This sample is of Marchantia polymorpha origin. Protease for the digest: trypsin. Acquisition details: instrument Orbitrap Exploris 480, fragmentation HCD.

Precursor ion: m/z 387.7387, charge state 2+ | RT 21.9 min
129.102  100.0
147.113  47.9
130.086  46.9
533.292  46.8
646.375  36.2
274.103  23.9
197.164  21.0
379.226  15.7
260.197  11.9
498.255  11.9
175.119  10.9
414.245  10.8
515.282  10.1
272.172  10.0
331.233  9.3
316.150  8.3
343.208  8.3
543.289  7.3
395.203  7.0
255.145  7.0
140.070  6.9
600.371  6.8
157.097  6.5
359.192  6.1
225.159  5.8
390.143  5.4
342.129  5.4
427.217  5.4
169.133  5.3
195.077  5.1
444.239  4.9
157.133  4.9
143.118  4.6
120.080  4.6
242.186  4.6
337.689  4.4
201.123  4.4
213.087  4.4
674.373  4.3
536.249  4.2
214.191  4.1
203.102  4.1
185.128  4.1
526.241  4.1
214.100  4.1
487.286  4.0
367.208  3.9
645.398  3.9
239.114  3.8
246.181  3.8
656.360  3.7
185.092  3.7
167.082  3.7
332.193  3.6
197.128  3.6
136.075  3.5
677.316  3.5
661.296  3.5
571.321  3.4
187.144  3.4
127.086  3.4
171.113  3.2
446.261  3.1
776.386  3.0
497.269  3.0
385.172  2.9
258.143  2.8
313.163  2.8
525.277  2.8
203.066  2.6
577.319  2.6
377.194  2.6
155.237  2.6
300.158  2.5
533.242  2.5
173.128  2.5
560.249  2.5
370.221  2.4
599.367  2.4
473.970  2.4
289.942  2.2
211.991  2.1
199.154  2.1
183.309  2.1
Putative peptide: KISDAIK - very high
Mods: none | Theoretical neutral mass: 773.4647 Da | Mass error: -2.4 ppm | Share of listed intensity explained: 59% | Backbone bonds with an ion: 6 of 6 | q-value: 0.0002 | Neutral mass: 773.463 Da | Order not fixed by the main ion series: none
Ions assigned: 129.102 y1-H2O, 130.086 y1-NH3, 147.113 y1, 214.191 a2, 225.159 b2-NH3, 242.186 b2, 258.143 b5^2+, 260.197 y2, 274.103 int. SDA, 316.150 int. ISD, 331.233 y3, 379.226 prec-NH3^2+, 427.217 b4-NH3, 444.239 b4, 446.261 y4, 487.286 a5, 497.269 b5-H2O, 498.255 b5-NH3, 515.282 b5, 533.292 y5, 646.375 y6